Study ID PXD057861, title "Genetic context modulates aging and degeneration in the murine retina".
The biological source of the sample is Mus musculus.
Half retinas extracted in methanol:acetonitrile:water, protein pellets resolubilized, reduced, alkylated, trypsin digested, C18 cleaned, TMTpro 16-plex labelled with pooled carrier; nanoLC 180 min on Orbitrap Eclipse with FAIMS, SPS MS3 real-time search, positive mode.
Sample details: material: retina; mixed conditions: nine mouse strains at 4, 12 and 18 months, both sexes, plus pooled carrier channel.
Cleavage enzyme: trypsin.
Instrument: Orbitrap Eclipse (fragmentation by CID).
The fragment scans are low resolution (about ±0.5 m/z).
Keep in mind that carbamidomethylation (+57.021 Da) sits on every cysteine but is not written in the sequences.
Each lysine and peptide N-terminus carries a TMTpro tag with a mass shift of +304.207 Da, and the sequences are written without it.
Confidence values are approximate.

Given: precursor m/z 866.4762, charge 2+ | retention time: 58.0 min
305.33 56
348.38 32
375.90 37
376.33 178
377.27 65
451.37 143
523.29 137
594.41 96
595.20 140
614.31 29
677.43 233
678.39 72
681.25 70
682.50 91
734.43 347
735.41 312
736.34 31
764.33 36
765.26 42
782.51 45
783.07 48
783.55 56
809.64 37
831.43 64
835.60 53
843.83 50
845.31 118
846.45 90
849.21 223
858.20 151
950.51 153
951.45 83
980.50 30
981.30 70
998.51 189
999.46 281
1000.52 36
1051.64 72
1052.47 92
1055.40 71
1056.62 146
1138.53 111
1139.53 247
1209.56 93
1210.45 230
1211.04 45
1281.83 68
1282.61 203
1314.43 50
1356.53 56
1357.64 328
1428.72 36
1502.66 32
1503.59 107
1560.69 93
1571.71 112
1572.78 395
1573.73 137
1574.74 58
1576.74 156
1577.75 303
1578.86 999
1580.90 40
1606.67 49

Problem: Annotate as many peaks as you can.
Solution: y_1 +K (451.37), y_3 +PE (677.43), y_4 +G (734.43), y_6 +SE (950.51), y_7 +T (1051.64), y_8 +S (1138.53), y_9 +A (1209.56), b_1 +A (376.33), b_2 +F (523.29), b_3 +A (594.41), b_4 +S (681.25), b_5 +T (782.51), b_7 +SE (998.51), b_8 +G (1055.40), b_10 +PE (1281.83), b_5-H2O (764.33), b_7-H2O (980.50), a_1 (348.38), b_1 isotope (377.27), y_3 isotope (678.39), y_6 isotope (951.45)

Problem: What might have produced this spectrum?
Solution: AFASTSEGPEK
Confidence: 0.99

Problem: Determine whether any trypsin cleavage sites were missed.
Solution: No missed sites.

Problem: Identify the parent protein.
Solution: Soluble lamin-associated protein of 75 kDa (Fam169a, Q5XG69), residues 309 to 319.

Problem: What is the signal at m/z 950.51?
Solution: mz=950.51; ion=y_6; description=the last 6 residues (SEGPEK), charge 1+